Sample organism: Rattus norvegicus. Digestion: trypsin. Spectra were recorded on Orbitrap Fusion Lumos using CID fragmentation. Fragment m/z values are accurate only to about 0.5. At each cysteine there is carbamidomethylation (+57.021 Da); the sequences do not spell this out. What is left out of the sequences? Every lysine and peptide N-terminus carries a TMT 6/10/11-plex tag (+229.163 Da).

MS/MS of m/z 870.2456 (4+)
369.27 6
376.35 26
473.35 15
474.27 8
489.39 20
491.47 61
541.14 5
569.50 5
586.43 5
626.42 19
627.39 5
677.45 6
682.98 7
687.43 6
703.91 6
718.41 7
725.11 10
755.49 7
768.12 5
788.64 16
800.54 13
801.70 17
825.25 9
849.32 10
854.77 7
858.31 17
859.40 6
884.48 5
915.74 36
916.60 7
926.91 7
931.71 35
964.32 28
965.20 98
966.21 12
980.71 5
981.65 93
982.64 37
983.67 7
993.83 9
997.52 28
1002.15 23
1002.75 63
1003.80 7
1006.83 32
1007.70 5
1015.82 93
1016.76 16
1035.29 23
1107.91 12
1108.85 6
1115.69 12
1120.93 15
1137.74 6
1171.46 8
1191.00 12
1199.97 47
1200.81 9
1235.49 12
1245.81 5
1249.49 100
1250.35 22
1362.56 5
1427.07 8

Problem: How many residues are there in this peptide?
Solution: 25 residues in total.

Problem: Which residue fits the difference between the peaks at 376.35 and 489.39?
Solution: The gap amounts to 113.04; the matching residue is leucine or isoleucine (L/I) at residue mass 113.08.

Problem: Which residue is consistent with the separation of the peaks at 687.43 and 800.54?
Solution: They sit 113.11 apart, and that matches leucine or isoleucine (L/I) (residue mass 113.08).

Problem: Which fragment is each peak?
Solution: b19++ (1249.49), b13++ (965.20), y6 (981.65), b14++ (1015.82), y6++ (491.47), b18++ (1199.97), y6 13C (982.64), b12++ (915.74), b14-H2O++ (1006.83), b23+++ (997.52), y1 (376.35), b24+++ (1035.29), y2 (489.39), y3 (626.42), b11++ (858.31), b10++ (801.70), y17+++ (788.64), b16++ (1120.93), b5 (800.54), b8 (1115.69), b18-H2O++ (1191.00), y11++ (725.11), y13++ (825.25), b22++ (1427.07), b17++ (1171.46), y4 (755.49), y8 (1137.74), b4 (687.43), y3 13C (627.39), y7++ (541.14), b21++ (1362.56), y8++ (569.50)

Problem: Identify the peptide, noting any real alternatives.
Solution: DTQLITVDEKLDVTPLTGVPEEHIK
Confidence: 99%

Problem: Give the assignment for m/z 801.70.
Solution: At m/z 801.70: b10++, corresponding to the first 10 residues (DTQLITVDEK), charge 2+.

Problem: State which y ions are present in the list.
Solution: y1, y2, y3, y4, y6, y7, y8, y11, y13 and y17.